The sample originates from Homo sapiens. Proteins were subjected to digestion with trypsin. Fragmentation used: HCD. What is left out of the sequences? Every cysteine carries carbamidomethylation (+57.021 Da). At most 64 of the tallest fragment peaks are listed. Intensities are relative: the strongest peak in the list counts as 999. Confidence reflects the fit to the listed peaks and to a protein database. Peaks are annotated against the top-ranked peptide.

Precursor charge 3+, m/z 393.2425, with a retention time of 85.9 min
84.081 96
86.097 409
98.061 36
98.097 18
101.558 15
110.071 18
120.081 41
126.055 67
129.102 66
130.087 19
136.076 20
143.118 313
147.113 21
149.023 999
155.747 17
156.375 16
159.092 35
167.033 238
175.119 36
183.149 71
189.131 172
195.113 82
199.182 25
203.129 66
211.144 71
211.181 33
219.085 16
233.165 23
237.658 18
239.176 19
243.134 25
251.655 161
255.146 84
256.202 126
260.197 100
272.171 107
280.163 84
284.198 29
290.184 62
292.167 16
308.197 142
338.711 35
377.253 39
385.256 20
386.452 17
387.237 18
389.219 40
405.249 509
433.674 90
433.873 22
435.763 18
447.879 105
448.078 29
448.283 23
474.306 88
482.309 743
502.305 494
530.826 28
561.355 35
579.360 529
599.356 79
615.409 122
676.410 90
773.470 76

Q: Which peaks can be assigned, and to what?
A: 175.119 -> y1+, 272.171 -> y2+, 385.256 -> y3+, 482.309 -> y4+, 579.360 -> y5+, 290.184 -> y5++, 676.410 -> y6+, 338.711 -> y6++, 773.470 -> y7+, 387.237 -> y7++, 435.763 -> y8++, 211.144 -> b2+, 308.197 -> b3+, 405.249 -> b4+, 502.305 -> b5+, 599.356 -> b6+, 255.146 -> y2-NH3+, 183.149 -> a2+, 377.253 -> a4+, 474.306 -> a5+, 195.113 -> int(PP), 292.167 -> int(PPP), 389.219 -> int(PPPP), 86.097 -> imm(L/I)

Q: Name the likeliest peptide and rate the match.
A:
  LPPPPPPPLPR (near certain, 98%)

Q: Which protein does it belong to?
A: RNA-binding protein 15 (RBM15, Q96T37), residues 315 to 325.

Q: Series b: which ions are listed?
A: b2, b3, b4, b5 and b6.